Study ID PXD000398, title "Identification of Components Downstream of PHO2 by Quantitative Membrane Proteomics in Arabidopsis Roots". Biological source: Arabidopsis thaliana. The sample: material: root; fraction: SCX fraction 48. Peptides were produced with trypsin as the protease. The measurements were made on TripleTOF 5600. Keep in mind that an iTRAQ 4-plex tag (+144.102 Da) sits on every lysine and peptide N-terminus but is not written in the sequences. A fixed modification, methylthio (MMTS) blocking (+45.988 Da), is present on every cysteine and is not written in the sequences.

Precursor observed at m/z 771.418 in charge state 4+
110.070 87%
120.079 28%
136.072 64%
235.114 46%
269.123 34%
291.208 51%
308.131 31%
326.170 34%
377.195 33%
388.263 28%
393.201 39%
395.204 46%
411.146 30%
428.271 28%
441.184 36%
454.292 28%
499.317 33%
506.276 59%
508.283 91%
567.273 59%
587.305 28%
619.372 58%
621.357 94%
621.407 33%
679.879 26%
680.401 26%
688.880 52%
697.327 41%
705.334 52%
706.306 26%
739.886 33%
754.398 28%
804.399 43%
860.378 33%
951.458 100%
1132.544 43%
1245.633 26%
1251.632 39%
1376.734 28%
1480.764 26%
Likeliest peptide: SYILPLDDQQYLLPHTSLVQDAHK
Probability: 0.90
PTMs: only the fixed ones | Calculated monoisotopic mass: 3081.6379 Da | Explained intensity: 28% | Backbone bonds with an ion: 6 of 23
Explained peaks: Imm-H (110.070) | int. PLD (326.170) | b2-H2O (377.195) | b2 (395.204) | y2 (428.271) | y3 (499.317) | b3 (508.283) | y11-H2O^2 (679.879) | y11^2 (688.880) | y11 (1376.734) | b11 (1480.764)